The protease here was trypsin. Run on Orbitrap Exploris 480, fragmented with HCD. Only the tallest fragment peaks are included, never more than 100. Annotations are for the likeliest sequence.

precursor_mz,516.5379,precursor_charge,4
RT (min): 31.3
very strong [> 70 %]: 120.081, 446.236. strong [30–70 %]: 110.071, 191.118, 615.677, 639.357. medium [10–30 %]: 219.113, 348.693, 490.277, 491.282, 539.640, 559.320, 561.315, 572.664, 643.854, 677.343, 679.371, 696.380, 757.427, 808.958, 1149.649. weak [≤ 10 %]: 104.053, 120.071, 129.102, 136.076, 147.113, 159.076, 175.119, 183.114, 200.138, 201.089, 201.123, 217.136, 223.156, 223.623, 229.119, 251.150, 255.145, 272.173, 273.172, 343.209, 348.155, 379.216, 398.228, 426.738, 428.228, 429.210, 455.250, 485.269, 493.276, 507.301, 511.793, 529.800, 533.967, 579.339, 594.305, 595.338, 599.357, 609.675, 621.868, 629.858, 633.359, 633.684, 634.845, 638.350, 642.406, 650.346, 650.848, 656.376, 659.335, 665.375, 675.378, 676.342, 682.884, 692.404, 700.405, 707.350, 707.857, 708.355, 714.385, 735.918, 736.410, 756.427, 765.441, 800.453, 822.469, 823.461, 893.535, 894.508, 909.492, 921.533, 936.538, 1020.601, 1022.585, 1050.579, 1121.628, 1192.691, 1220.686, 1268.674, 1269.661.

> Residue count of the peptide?
19 residues long.

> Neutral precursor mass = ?
The value is 2062.122 Da, the product of (m/z − 1.00728) and 4.

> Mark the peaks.
y1 +R	175.119
y4 +PSS	446.236
y4^2	223.623
y5 +I	559.320
y6 +H	696.380
y6^2	348.693
y7^2 +V	398.228
y8^2 +G	426.738
y9 +G	909.492
y9^2	455.250
y10 +L	1022.585
y10^2	511.793
y15^2	808.958
y15^3	539.640
y16^3 +V	572.664
y17^3 +E	615.677
y18^3 +A	639.357
b2 +FA	219.113
b3 +E	348.155
b12	1268.674
b12^2	634.845
y4-H2O	428.228
b4-H2O	429.210
b13-H2O^2	675.378
b15-H2O^2	800.453
a2	191.118
internal-AE	201.089
internal-EV-CO	201.123
internal-HI-CO	223.156
internal-EV	229.119
internal-HI	251.150
internal-PRPLM	595.338
M immonium	104.053
H immonium	110.071
F immonium	120.081

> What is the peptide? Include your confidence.
- FAEVPRPLMLGGVHIPSSR | high, 99%
Likely also present: TGIKAGIDIDAFAPR, 3+, precursor 515.62. Ions: b2 159.076, y2 272.173, y3 343.209, y4 490.277, y5 561.315, y6 676.342, b8 756.427